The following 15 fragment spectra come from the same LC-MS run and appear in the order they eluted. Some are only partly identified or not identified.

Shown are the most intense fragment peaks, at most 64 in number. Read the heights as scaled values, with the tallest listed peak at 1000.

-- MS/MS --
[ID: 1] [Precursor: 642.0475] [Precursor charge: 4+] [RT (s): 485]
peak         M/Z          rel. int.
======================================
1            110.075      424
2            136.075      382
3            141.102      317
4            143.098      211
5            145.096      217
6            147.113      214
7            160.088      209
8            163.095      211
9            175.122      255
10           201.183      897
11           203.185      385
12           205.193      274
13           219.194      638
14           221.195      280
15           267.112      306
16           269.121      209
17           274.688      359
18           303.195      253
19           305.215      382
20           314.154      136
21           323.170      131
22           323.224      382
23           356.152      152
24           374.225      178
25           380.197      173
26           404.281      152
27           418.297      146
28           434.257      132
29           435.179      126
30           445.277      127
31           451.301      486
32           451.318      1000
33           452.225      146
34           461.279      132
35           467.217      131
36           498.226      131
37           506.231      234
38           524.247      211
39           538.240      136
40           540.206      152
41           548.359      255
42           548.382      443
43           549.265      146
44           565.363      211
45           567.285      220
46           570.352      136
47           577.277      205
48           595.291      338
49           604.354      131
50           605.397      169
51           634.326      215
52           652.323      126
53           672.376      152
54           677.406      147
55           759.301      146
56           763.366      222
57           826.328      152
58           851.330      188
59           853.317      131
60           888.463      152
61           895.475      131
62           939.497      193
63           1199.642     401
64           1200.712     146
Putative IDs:
* MYQGGAGGEVDDDAPPAGGSGAGPK(+304.21) (0.45)
Matched peaks:
451.32	y1
548.38	y2
136.08	imm. Y
274.69	y2++
267.11	a2
303.20	y3++
851.33	b9
605.40	y3

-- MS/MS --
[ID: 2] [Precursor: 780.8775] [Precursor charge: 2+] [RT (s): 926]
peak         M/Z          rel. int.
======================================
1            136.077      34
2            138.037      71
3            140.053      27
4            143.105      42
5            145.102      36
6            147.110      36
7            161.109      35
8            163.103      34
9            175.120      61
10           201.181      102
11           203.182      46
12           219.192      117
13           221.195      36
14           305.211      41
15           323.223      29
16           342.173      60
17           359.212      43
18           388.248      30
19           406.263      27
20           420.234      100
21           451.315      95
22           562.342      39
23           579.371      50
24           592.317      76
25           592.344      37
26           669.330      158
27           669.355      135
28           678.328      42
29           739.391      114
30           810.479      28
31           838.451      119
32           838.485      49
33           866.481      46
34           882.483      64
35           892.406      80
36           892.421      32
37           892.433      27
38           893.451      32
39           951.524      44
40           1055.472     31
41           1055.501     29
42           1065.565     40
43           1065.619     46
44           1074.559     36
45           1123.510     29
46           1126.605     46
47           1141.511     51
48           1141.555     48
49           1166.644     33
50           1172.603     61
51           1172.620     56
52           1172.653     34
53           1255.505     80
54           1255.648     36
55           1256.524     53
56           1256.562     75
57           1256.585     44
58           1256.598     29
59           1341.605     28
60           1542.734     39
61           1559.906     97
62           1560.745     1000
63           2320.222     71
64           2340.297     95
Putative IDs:
* (+304.21)-DEEVN(+0.98)YFPSR (0.60)
Matched peaks:
1560.75	p
669.33	y5
420.23	b1
175.12	y1
342.17	y3-NH3
1141.51	y9
678.33	b3
305.21	cleaved tag
136.08	imm. Y
892.42	b5
1055.47	b6
1123.51	y9-H2O

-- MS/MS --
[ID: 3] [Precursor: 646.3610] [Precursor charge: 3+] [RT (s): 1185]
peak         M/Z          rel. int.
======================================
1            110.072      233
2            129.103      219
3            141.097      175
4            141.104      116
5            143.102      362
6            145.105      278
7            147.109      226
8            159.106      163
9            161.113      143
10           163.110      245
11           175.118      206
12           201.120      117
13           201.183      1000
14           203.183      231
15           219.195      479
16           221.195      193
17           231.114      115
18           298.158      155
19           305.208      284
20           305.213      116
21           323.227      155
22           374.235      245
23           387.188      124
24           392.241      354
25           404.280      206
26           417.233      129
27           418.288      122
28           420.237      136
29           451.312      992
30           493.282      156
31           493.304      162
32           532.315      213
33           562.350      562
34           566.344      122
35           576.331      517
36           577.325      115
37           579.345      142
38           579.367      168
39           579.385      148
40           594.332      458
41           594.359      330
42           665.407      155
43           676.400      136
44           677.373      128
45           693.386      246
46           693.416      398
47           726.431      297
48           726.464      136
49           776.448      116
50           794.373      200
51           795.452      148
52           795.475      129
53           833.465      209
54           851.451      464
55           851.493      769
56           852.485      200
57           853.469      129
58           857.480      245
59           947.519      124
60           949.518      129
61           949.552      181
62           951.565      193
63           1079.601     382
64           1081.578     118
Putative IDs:
* (+304.21)-STTVTGVEMFQK(+304.21) as its M+1 isotope (0.99)
Matched peaks:
451.31	y1
851.49	b6
562.35	y2-NH3
576.33	b3-H2O
594.33	b3
693.42	b4
1079.60	b8
392.24	b1
726.43	y3
305.21	cleaved tag
857.48	y4
833.47	b6-H2O
493.28	b2
665.41	a4
579.39	y2
387.19	internal-TGVE
566.34	a3
776.45	b5-H2O

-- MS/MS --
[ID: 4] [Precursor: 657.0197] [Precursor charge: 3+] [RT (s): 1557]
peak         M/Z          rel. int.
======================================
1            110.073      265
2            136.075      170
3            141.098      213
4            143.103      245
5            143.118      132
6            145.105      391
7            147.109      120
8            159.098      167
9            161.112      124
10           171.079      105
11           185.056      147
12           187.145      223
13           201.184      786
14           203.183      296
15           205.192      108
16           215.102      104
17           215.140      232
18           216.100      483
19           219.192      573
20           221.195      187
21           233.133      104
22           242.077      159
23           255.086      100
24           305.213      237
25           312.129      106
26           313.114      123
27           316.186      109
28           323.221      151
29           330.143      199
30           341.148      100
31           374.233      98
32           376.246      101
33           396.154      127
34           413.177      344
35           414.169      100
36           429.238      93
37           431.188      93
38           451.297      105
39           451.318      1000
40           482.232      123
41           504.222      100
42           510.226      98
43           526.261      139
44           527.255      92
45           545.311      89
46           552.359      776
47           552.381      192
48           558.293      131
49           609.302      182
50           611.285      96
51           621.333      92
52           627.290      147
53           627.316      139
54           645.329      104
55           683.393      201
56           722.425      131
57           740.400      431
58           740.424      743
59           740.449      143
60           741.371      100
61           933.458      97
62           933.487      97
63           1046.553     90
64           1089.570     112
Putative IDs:
* TNNTLTIVDSGIGMTK(+304.21) (0.99)
Matched peaks:
451.32	y1
552.36	y2
740.42	y4
216.10	b2
740.40	b7-H2O
413.18	b4-H2O
305.21	cleaved tag
215.14	internal-TL
187.15	internal-TL-CO
683.39	y3
330.14	b3
627.32	b6-H2O
526.26	b5-H2O
722.43	y4-H2O
313.11	b3-NH3
316.19	internal-TLT
312.13	b3-H2O
215.10	internal-VD
645.33	b6
741.37	b7-NH3
414.17	b4-NH3
431.19	b4
527.26	b5-NH3

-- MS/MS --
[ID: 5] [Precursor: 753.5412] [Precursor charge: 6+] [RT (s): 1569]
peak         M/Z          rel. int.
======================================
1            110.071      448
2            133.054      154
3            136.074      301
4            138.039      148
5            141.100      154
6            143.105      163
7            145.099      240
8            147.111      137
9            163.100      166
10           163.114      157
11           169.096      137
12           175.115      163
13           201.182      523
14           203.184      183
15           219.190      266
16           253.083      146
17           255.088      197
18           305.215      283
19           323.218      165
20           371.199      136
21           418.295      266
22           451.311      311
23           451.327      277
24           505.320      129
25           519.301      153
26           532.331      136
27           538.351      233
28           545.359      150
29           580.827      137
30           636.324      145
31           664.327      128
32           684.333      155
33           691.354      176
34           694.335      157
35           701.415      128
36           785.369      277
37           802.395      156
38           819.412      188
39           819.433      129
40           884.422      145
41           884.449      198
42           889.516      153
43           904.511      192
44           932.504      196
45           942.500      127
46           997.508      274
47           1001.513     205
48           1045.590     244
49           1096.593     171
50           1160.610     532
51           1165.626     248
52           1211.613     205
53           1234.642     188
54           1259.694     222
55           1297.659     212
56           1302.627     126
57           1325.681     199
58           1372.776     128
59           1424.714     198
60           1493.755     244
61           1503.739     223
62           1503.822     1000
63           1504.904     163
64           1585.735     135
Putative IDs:
* (+304.21)-MNSGPNTDSLADALAIAQHHDAVTGTEQQHVANDYSK(+304.21) as its M+1 isotope (0.45)
* (+304.21)-MNSGPN(+0.98)TDSLADALAIAQHHDAVTGTEQQHVANDYSK(+304.21) (0.10)
Matched peaks for the leading candidate:
110.07	imm. H
451.31	y1
136.07	imm. Y
1493.76	y10
538.35	y2
1001.51	y6
694.34	b4
701.42	y3

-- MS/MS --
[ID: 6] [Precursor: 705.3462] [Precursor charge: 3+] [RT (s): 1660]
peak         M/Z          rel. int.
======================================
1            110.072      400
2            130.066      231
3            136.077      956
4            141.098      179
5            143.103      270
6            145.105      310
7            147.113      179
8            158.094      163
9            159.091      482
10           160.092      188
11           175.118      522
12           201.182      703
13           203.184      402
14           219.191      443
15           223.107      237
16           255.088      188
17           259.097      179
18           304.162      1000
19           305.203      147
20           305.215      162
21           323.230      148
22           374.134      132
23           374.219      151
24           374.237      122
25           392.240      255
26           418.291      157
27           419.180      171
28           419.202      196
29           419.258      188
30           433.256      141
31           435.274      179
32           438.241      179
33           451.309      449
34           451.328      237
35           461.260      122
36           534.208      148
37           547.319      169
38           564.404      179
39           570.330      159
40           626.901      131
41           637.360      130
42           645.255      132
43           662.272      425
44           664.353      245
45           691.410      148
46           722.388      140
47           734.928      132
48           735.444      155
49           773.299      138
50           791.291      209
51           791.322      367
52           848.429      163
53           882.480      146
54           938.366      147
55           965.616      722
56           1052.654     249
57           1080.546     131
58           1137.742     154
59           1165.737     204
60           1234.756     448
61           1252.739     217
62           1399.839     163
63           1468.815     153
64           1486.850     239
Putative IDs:
* (+304.21)-HQYDWDAATTAN(+0.98)FLR (0.45)
Matched peaks:
136.08	imm. Y
175.12	y1
159.09	imm. W
110.07	imm. H
435.27	y3
158.09	y1-NH3
848.43	b4
305.22	cleaved tag
570.33	b2
722.39	y6
1080.55	y10

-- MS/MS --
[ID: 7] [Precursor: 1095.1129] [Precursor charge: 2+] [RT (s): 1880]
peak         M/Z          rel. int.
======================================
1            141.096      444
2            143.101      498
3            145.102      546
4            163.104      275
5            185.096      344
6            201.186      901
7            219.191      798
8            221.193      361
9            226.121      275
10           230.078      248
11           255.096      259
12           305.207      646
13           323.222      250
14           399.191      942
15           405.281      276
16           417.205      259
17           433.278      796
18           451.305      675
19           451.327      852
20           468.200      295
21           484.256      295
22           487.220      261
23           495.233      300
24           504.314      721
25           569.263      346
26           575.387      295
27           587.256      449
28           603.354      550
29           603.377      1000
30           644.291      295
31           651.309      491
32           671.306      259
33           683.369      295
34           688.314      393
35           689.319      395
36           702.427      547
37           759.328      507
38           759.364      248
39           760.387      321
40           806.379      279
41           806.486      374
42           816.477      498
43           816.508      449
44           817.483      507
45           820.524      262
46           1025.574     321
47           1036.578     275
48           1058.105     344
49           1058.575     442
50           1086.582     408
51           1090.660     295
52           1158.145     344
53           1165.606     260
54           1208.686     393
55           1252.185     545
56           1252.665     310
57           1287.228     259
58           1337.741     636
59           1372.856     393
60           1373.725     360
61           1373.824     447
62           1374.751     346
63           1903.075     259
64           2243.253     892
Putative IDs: no reliable match

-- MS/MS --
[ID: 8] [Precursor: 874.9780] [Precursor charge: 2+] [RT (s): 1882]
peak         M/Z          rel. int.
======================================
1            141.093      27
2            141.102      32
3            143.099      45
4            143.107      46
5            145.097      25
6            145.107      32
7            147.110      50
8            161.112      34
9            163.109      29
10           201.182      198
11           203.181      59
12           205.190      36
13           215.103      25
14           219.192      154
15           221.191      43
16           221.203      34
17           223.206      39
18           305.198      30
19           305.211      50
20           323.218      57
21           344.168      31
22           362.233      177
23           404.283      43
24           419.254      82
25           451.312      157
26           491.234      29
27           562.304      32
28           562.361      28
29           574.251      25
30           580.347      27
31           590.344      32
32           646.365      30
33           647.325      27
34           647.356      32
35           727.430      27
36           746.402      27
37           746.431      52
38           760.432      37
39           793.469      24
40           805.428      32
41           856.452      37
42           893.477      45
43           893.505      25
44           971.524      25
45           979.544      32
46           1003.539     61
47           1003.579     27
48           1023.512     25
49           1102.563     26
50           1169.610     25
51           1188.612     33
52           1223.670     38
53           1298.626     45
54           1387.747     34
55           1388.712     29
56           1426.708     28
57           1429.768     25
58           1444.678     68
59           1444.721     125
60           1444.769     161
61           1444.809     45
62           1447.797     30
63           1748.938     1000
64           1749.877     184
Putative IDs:
* (+304.21)-GPMGVFEFEK(+304.21) (0.99)
Matched peaks:
362.23	b1
451.31	y1
1003.54	y5
746.43	b5
305.21	cleaved tag
1298.63	b9
893.48	b6
1387.75	y9
647.36	b4
562.36	y2-H2O
727.43	y3
1169.61	b8

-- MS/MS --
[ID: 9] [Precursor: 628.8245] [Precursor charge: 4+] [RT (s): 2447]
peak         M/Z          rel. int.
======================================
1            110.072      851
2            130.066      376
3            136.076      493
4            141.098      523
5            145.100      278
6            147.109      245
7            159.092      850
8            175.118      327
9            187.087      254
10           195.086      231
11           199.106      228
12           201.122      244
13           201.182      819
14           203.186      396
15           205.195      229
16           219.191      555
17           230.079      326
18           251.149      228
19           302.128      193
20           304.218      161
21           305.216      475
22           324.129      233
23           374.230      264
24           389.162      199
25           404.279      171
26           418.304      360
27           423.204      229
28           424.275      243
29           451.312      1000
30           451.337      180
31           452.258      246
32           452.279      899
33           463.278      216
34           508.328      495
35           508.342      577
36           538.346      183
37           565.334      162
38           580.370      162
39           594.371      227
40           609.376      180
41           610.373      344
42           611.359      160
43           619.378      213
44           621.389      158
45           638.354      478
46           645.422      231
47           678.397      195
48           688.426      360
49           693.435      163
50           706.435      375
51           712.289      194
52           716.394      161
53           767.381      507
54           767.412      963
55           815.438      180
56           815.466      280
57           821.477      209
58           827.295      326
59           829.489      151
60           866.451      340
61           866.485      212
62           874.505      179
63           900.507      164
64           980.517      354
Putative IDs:
* (+304.21)-FWEVIC(+57.02)DEHGIDPTGK(+304.21) as its M+1 isotope (0.99)
Matched peaks:
451.31	y1
767.41	b3
452.28	b1
110.07	imm. H
159.09	imm. W
508.34	y2
638.35	b2
706.44	y4
688.43	y4-H2O
610.37	a2
324.13	internal-EHG
866.49	b4
821.48	y5
609.38	y3

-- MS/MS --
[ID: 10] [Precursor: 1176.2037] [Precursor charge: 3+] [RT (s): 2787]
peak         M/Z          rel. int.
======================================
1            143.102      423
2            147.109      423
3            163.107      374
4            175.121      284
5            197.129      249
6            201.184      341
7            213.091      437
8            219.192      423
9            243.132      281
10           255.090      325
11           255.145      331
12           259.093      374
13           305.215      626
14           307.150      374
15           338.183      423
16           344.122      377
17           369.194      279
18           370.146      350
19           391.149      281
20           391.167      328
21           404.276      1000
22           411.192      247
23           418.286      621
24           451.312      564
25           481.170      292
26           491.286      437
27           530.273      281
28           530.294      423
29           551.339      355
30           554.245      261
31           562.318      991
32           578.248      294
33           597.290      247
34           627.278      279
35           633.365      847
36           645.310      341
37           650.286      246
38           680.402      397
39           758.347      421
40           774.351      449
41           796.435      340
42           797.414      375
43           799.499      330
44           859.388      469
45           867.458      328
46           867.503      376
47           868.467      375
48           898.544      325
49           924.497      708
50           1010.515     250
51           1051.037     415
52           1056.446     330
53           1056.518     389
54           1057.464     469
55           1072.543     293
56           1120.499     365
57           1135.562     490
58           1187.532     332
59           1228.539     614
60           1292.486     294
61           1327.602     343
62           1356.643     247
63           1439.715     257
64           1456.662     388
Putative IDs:
* (+304.21)-WAAYAGP(+15.99)GGWNDPDMLEVGNGGMTYQEYR as its M+1 isotope (0.35)
* (+304.21)-WAAYAGPGGWNDPDM(+15.99)LEVGNGGMTYQEYR as its M+1 isotope (0.25)
* (+304.21)-WAAYAGPGGWNDPDM(+15.99)LEVGN(+0.98)GGMTYQEYR (0.10)
* (+304.21)-WAAYAGPGGWNDPDMLEVGNGGM(+15.99)TYQEYR as its M+1 isotope (0.10)
Matched peaks for the leading candidate:
633.37	b3
924.50	b6
305.22	cleaved tag
859.39	y6
491.29	b1
338.18	y2
758.35	y5
868.47	b5 13C
796.44	b4
867.46	b5
578.25	y4-NH3
175.12	y1

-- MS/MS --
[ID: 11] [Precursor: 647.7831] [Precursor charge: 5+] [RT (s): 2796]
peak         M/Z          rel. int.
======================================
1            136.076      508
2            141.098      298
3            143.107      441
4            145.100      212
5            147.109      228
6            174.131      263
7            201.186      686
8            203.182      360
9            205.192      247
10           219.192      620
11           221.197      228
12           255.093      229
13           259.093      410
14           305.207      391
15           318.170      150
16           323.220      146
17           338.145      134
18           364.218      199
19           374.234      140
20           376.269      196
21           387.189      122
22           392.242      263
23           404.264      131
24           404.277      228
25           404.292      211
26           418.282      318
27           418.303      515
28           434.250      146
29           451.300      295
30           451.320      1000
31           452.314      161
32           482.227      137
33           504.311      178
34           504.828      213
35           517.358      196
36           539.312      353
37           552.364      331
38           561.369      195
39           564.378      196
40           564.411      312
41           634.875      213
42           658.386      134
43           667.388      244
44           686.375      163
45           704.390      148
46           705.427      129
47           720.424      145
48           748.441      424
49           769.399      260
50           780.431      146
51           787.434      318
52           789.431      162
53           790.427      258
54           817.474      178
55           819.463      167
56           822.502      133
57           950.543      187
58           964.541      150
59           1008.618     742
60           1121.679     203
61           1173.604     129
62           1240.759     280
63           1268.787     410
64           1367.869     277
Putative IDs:
* (+304.21)-GK(+304.21)VDIFVAGIGTGGTISGVGQFLK(+304.21) as its M+1 isotope (0.80)
Matched peaks:
451.32	y1
1008.62	b4
1268.79	b6
552.36	b5-H2O++
564.41	y2
1367.87	b7
504.83	b4++
1121.68	y8-H2O
561.37	b5++
822.50	y4-NH3

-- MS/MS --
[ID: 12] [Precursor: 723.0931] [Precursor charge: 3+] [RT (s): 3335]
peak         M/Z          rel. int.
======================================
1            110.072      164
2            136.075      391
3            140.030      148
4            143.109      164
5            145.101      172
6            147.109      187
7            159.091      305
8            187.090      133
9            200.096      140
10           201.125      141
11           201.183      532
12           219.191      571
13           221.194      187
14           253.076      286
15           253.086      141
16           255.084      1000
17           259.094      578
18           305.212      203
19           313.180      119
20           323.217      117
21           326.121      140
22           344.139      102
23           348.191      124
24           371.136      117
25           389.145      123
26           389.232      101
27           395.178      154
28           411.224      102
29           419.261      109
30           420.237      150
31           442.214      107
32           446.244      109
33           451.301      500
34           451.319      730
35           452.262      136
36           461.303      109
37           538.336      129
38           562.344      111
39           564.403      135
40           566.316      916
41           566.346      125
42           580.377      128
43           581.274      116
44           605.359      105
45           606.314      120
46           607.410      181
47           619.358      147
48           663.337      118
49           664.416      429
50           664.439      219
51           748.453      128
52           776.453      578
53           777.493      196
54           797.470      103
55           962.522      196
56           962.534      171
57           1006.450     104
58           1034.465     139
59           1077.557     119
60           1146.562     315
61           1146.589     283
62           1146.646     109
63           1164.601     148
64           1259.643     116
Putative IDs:
* (+304.21)-FNPLWN(+0.98)SLILGGVK(+304.21) (0.99)
Matched peaks:
566.32	b2
451.32	y1
776.45	b4
159.09	imm. W
1146.59	b7-H2O
664.44	y4
305.21	cleaved tag
607.41	y3
962.53	b5
1164.60	b7
538.34	a2
389.15	internal-WN(+0.98)S
1077.56	b6
371.14	internal-WN(+0.98)S-H2O

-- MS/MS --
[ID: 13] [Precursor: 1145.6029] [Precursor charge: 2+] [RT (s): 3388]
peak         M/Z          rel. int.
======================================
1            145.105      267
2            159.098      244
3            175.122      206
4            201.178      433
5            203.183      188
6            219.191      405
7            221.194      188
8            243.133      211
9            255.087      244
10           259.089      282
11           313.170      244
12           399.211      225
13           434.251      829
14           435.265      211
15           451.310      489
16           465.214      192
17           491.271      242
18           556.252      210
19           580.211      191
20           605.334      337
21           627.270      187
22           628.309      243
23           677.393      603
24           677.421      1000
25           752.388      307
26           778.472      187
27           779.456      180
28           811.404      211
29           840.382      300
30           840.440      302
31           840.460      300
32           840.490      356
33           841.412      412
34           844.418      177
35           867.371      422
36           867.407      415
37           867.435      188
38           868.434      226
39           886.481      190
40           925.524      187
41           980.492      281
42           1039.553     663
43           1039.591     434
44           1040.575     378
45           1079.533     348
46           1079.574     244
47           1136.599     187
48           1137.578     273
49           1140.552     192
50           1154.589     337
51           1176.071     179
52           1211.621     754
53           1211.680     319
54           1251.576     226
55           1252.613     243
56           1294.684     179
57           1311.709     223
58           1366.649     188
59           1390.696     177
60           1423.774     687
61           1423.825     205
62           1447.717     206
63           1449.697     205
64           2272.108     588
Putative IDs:
* (+304.21)-EGNFDLVGNN(+0.98)FPVFFIR (0.80)
* (+304.21)-EGNFDLVGN(+0.98)NFPVFFIR (0.15)
Matched peaks for the leading candidate:
434.25	b1
1211.62	y10
1423.77	y12
867.41	b5
1040.58	y8
1154.59	y9
752.39	b4
980.49	b6
1137.58	y9-NH3
1079.57	b7
491.27	b2
435.27	y3
175.12	y1
778.47	y6
1136.60	b8
925.52	y7

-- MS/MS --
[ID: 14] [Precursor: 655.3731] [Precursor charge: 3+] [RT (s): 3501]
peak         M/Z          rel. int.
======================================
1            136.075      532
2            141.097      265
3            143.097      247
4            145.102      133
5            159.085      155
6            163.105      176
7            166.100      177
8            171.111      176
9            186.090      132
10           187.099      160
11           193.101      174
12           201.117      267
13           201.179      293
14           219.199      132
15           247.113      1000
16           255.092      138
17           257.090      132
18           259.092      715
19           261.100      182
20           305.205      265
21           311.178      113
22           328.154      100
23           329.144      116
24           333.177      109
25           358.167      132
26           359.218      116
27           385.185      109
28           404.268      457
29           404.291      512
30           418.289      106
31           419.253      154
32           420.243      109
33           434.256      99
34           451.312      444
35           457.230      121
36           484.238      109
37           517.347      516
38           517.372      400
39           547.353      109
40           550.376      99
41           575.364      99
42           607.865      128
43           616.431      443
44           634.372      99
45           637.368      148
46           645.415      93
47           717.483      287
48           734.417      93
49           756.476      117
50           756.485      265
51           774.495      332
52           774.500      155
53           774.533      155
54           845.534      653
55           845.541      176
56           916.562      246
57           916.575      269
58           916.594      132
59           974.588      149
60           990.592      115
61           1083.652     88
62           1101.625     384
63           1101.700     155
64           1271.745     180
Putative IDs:
* (+304.21)-VLVTGAAGQIGYALVPM (0.99)
Matched peaks:
247.11	y2
136.08	imm. Y
616.43	b3
517.37	b2
717.48	b4
916.58	b7
756.49	b5-H2O
1271.75	b11
845.54	b6
774.50	b5
1083.65	b9-H2O

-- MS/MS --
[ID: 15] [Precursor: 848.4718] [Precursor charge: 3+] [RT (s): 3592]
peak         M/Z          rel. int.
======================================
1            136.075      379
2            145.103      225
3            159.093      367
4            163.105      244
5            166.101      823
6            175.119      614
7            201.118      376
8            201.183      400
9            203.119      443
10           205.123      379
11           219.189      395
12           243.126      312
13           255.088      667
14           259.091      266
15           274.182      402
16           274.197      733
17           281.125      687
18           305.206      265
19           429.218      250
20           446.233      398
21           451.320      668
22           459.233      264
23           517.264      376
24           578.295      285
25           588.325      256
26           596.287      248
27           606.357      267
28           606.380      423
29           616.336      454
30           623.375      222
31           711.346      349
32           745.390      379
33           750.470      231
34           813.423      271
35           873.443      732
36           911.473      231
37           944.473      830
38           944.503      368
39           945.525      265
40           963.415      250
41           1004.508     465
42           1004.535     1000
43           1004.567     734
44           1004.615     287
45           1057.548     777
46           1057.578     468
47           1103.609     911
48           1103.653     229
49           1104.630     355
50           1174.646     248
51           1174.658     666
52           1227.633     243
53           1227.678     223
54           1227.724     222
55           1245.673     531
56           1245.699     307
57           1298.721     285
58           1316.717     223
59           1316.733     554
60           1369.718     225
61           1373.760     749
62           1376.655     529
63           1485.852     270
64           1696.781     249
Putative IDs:
* (+304.21)-STLTD(-18.01)SLVAAAGIIAQEVAGDVR (0.45)
* (+304.21)-STLT(-18.01)DSLVAAAGIIAQEVAGDVR (0.30)
* (+304.21)-STLTDS(-18.01)LVAAAGIIAQEVAGDVR (0.10)
Matched peaks for the leading candidate:
1103.61	b8
944.47	y9
1373.76	b12
1004.57	b7
873.44	y8
1174.66	b9
175.12	y1
1316.73	b11
1057.58	y10
616.34	y6
606.38	b3
446.23	y4
745.39	y7
517.26	y5
1245.70	b10
1298.72	y13
1369.72	y14
1227.68	y12

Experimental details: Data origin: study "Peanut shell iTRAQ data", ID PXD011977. Taxonomy: Arachis hypogaea. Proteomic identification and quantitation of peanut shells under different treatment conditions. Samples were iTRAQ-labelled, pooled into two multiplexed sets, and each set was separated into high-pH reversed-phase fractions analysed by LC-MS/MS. The sample: run type: fraction series; material: shell; extract: high-pH reversed-phase peptide fraction; itraq channels: mixed treatment conditions. The peptides come from proteins digested with trypsin. The experiment used TripleTOF 5600 as its mass spectrometer.